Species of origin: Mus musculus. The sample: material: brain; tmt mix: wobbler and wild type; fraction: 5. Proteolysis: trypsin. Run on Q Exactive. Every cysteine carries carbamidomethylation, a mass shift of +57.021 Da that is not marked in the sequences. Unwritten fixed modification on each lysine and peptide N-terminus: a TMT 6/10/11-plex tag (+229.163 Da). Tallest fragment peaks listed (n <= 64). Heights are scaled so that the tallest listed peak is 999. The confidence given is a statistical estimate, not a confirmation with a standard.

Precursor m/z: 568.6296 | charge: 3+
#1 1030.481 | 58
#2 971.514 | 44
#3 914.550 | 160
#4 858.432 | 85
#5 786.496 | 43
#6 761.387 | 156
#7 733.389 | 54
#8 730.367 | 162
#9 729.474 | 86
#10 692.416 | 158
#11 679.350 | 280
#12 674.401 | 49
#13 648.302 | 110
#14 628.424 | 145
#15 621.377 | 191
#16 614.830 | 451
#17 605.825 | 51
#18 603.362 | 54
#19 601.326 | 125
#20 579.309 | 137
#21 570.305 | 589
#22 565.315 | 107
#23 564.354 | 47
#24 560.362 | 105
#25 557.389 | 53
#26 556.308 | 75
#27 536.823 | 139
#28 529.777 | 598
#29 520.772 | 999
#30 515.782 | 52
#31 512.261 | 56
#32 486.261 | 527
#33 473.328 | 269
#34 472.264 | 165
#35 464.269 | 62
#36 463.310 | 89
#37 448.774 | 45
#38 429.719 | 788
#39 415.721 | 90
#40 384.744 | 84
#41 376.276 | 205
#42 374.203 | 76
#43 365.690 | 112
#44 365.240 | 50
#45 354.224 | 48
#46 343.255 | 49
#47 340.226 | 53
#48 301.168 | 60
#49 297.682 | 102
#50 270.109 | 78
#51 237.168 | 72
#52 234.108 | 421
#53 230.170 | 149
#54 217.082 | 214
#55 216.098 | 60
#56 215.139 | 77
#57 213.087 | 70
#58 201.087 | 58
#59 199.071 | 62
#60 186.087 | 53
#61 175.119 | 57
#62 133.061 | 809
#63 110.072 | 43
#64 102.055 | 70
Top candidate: AYHEQLSVAEITN (confidence 0.99)
Monoisotopic mass: 1702.8729 Da | Precursor mass error: -3.5 ppm | Bond coverage: 11 of 12 | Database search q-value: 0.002 | Observed mass: 1702.867 Da | Specificity: one end was not made by the enzyme | Order not fixed by the main ion series: A1-Y2
Peak identities: 102.055 -> imm. E | 110.072 -> imm. H | 133.061 -> y1 | 201.087 -> AE internal | 215.139 -> IT internal | 216.098 -> y2-H2O | 217.082 -> y2-NH3 | 230.170 -> whole tag | 234.108 -> y2 | 301.168 -> b3 2+ | 365.690 -> b4 2+ | 429.719 -> b5 2+ | 464.269 -> b2 | 486.261 -> b6 2+ | 520.772 -> b7-H2O 2+ | 529.777 -> b7 2+ | 570.305 -> b8-H2O 2+ | 579.309 -> b8 2+ | 601.326 -> b3 | 605.825 -> b9-H2O 2+ | 614.830 -> b9 2+ | 679.350 -> b10 2+ | 730.367 -> b4 | 858.432 -> b5 | 971.514 -> b6